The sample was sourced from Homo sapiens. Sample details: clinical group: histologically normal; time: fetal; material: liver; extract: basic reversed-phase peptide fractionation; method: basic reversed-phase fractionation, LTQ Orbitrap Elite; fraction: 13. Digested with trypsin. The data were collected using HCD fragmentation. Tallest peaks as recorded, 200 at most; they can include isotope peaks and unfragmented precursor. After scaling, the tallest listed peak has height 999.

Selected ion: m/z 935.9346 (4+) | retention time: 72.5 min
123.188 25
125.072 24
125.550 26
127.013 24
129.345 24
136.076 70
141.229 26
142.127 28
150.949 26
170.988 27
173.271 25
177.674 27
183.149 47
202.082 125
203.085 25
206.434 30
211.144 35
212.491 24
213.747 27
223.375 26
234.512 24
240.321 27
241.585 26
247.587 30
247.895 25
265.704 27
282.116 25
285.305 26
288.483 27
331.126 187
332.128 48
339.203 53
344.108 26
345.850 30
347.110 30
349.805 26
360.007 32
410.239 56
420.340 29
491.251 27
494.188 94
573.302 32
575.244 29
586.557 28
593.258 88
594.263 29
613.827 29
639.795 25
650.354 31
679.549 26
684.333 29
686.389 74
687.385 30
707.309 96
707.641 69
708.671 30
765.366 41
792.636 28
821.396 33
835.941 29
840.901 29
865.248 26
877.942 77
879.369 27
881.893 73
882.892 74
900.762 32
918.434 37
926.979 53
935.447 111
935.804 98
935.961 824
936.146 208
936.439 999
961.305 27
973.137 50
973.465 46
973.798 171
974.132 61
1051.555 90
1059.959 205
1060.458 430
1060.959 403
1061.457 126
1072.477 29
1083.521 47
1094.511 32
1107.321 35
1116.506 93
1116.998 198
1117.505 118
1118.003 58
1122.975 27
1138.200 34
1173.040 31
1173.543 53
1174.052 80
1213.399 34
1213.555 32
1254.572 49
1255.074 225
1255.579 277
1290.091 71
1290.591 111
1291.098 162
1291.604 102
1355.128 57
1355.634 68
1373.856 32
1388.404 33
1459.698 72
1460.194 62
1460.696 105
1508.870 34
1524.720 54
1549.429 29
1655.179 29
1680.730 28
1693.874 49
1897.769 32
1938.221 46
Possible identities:
* NSEYVTEPIQAYIIPSGDAHQSEYIAPC[+57.0215]DC[+57.0215]RR at M+1 (0.90)
Mods: carbamidomethylation on C28 and carbamidomethylation on C30 | Molecular formula: C160H243N45O55S2 | Calculated mass: 3738.7043 Da | Intensity explained: 38% | Backbone bonds with an ion: 12 of 31 | Protein match: Xaa-Pro aminopeptidase 1 (XPNPEP1, Q9NQW7) | Protein's organism: Homo sapiens | Observed mass: 3739.709 Da (M+1 peak) | Residues whose order the peaks leave open: N1-S2, T6-E7, P8-Q10, P15-D18, A19-D29, C30-R32
Peaks accounted for:
ion	m/z
imm. Y	136.076
b2	202.082
b2 isotope	203.085
b3	331.126
b3 isotope	332.128
int PIQ	339.203
int PIQA	410.239
y3	491.251
b4	494.188
int PIQAY	573.302
b5-H2O	575.244
b5	593.258
b5 isotope	594.263
int PIQAYI	686.389
y14++	881.893
y25+++	973.137
y25+++ isotope	973.465
y18++	1059.959
y18++ isotope	1060.458
y18++ 2nd isotope	1060.959
y18++ 3rd isotope	1061.457
y19++	1116.506
y20++	1173.040
y20++ isotope	1173.543
y20++ 2nd isotope	1174.052
y21++	1254.572
y21++ isotope	1255.074
y21++ 2nd isotope	1255.579
y22++	1290.091
y22++ isotope	1290.591
y22++ 2nd isotope	1291.098
y22++ 3rd isotope	1291.604